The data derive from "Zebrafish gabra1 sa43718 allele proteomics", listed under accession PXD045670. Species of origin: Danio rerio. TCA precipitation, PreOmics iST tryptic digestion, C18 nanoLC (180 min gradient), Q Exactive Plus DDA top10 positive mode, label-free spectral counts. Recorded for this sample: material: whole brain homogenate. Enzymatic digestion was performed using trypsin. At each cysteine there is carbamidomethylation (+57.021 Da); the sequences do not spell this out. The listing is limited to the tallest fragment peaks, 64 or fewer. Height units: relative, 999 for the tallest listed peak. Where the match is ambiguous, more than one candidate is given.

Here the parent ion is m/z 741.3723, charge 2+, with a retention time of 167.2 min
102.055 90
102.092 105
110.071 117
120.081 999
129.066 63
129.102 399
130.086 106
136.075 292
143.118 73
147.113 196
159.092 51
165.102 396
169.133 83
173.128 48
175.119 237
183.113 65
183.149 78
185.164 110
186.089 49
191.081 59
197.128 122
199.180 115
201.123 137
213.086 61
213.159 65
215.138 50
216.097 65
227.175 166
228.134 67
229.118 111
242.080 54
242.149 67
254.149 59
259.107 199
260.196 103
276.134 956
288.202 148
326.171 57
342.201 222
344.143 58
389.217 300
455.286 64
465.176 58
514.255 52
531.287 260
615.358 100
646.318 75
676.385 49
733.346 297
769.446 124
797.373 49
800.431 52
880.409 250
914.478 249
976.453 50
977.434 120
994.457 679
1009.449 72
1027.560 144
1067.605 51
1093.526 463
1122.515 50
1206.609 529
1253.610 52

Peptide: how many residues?
Residues: 12.

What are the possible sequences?
FQLVNFSDNELR
Match confidence: very strong

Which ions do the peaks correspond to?
imm. E 102.055, imm. F 120.081, y1 175.119, internal LV-CO 185.164, internal LV 213.159, internal QL 242.149, b2-NH3 259.107, b2 276.134, y2 288.202, b3 389.217, y4 531.287, y5 646.318, y6 733.346, y7 880.409, y8-H2O 976.453, y8-NH3 977.434, y8 994.457, y9 1093.526, y10 1206.609

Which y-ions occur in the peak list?
y1, y2, y4, y5, y6, y7, y8, y9 and y10.